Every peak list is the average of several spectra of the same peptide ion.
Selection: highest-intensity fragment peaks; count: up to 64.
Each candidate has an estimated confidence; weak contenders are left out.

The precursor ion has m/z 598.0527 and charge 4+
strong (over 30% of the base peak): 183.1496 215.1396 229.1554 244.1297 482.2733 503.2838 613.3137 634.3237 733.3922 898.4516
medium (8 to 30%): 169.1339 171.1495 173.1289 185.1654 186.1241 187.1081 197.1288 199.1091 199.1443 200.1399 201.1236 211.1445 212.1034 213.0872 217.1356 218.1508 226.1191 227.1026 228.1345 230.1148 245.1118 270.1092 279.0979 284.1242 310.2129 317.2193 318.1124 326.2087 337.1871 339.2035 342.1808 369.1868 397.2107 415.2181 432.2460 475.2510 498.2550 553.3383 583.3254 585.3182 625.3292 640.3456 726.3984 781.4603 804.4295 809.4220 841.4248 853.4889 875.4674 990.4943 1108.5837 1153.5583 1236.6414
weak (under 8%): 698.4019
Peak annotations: 183.1496 [internal PL-28] | 200.1399 [y2-18] | 201.1236 [y2-17] | 211.1445 [internal PL] | 213.0872 [internal PD] | 218.1508 [y2] | 270.1092 [internal DGP] | 279.0979 [internal YD] | 317.2193 [y3] | 318.1124 [internal MAD] | 339.2035 [internal PLQ] | 369.1868 [b3] | 415.2181 [y4-17] | 432.2460 [y4] | 482.2733 [b4] | 498.2550 [b9^2+] | 503.2838 [y5] | 585.3182 [a5] | 613.3137 [b5] | 634.3237 [y6] | 698.4019 [a6] | 726.3984 [b6] | 733.3922 [y7] | 804.4295 [y8] | 841.4248 [b7] | 875.4674 [y9] | 898.4516 [b8] | 990.4943 [y10] | 1108.5837 [b10] | 1153.5583 [y11] | 1236.6414 [b11]
Best candidate: RPDLMIDGPLQYDAAVMADVAK (prob. 99%)
Modifications: none
Formula: C104H169N27O33S2
Theoretical neutral mass: 2388.1818 Da
Cleavages seen: 18 of 21
Protein match: Phosphate acetyltransferase (pta, P0A9M8)
Protein's organism: Escherichia coli
Order not fixed by the main ion series: R1-D3, A21-K22

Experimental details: Species sampled: Escherichia coli. MS2 fragmentation method: HCD.